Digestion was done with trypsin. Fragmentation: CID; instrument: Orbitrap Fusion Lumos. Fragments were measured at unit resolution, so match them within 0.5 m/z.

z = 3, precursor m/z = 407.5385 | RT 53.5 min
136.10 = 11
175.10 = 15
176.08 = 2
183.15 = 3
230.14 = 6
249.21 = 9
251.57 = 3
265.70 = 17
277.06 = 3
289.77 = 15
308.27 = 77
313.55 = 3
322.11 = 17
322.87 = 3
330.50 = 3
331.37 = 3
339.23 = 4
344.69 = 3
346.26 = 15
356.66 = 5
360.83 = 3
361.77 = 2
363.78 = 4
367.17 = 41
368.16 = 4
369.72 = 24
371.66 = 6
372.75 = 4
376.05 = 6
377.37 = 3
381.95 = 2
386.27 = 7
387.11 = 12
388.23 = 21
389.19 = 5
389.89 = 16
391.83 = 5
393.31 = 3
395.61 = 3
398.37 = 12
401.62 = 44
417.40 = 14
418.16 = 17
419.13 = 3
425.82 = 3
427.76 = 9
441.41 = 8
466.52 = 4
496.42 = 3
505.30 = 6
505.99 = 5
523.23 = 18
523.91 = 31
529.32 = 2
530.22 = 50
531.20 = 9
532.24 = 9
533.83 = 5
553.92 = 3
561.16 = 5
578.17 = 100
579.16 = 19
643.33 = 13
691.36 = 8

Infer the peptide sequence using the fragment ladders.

Precursor m/z = 407.5385, charge = 3+, neutral mass = 1219.594 Da.

Beginning at water plus a proton (19.018), read the y ions from the C-terminus:
y1 175.10: +156.08 = R
y3 418.16: +243.06 = a gap (could be D + Q, or E + N, or G + W, or R + S, in either order)
y4 578.17: +160.01 = C(+57.02)
y5 691.36: +113.19 = L/I
Subtract the last y ion from the whole peptide (MH+): 529.24 = a gap (could be H + Y, or N + W, after taking off the terminal +229.16, in either order)

b ladder, read from the N-terminal end, beginning with a proton (1.007):
b1 367.17: +366.16 = H with the terminal +229.16
b2 530.22: +163.05 = Y
b3 643.33: +113.11 = L/I

These steps get as far as [TMT6plex]-HYLC[Carbamidomethyl]<243.06>R, leaving the gaps open. L stands for leucine or isoleucine, which have the same mass.

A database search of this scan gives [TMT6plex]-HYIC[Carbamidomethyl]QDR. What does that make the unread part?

Gap 243.06 -> QD (243.086)
Peptide mass: 1219.597 Da (calculated).

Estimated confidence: high, 99%
Fragment matches:
m/z 578.17: y4
m/z 530.22: b2
m/z 401.62: precursor-H2O+++
m/z 367.17: b1
m/z 523.91: b6++
m/z 579.16: y4 iso1
m/z 418.16: y3
m/z 265.70: b2++
m/z 322.11: b3++
m/z 175.10: y1
m/z 346.26: y5++
m/z 289.77: y4++
m/z 643.33: b3
m/z 136.10: Imm-Y
m/z 427.76: y6++
m/z 531.20: b2 iso1
m/z 691.36: y5
m/z 339.23: a1
m/z 368.16: b1 iso1
m/z 419.13: y3 iso1